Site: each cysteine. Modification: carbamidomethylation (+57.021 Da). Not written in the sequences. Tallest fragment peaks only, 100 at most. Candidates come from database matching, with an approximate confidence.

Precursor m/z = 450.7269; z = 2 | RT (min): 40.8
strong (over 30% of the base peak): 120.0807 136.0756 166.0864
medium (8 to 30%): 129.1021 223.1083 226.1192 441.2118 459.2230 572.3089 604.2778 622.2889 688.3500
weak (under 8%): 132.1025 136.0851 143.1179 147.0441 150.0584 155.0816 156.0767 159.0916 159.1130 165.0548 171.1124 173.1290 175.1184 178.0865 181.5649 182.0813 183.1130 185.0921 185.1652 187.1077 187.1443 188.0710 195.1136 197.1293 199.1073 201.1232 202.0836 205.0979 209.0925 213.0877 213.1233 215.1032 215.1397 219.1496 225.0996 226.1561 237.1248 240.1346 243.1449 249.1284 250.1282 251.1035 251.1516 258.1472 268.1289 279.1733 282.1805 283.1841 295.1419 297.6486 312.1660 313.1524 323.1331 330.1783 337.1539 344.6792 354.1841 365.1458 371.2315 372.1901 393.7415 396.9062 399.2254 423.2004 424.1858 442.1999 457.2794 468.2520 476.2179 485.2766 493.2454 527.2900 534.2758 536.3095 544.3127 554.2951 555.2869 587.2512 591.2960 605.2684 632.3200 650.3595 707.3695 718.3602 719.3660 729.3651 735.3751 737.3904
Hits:
* YSNKEIF 99%
Precursor error: +0.4 ppm; Explained intensity: 54%; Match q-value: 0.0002; Precursor neutral mass: 899.439 Da; Stretches of unproven order: none
Annotated peaks:
120.0807 F immonium
136.0756 Y immonium
166.0864 y_1
202.0836 internal-SN
223.1083 a_2
240.1346 internal-KE-H2O
251.1035 b_2
258.1472 internal-KE
279.1733 y_2
330.1783 internal-SNK
337.1539 a_3
365.1458 b_3
371.2315 internal-KEI
372.1901 internal-NKE
459.2230 internal-SNKE
476.2179 b_4-NH3
485.2766 internal-NKEI
493.2454 b_4
536.3095 y_4
604.2778 b_5-H2O
605.2684 b_5-NH3
622.2889 b_5
650.3595 y_5
735.3751 b_6
737.3904 y_6

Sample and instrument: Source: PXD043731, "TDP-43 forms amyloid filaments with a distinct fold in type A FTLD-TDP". Derived from Homo sapiens. Enzyme: chymotrypsin. Data were collected with HCD fragmentation on Orbitrap Eclipse.